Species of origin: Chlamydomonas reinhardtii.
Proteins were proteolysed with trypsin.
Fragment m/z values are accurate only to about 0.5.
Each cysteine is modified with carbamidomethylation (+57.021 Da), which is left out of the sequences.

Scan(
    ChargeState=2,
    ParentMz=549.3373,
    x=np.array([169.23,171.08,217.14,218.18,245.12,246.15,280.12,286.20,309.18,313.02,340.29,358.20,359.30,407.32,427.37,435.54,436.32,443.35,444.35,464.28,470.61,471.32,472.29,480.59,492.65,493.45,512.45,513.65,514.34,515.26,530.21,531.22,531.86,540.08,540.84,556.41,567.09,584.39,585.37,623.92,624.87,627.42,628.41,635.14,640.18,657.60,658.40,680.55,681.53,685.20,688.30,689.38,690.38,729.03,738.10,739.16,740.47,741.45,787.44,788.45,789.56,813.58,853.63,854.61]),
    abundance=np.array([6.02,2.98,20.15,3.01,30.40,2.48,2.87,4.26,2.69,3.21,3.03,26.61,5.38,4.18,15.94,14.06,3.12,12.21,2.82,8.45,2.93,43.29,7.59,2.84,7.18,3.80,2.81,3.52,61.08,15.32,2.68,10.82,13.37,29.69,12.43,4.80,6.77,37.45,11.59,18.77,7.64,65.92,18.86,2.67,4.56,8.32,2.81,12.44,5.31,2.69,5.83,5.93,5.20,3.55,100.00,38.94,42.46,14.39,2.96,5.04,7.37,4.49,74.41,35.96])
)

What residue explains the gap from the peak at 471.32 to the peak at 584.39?
For a gap of 113.07, the match is leucine or isoleucine (L/I), with residue mass 113.08.

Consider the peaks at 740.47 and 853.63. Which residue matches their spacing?
Observed 113.16, residue mass 113.08, matched to leucine or isoleucine (L/I).

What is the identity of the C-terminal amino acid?
Lysine (K)

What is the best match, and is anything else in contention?
IMLILPAQAK
Confidence in the match: secure, 99%
Other possibilities: none

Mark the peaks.
ion	m/z
y8	853.63
y6	627.42
y5	514.34
b4	471.32
y7	740.47
b5	584.39
y8 13C	854.61
b2	245.12
b3	358.20
a2	217.14
y6 13C	628.41
y8^2	427.37
y5 13C	515.26
y7 13C	741.45
a4	443.35
b5 13C	585.37
b4 13C	472.29
b3 13C	359.30
a5	556.41
b3-H2O	340.29
y2	218.18

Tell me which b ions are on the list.
b2, b3, b4 and b5.

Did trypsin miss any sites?
Zero.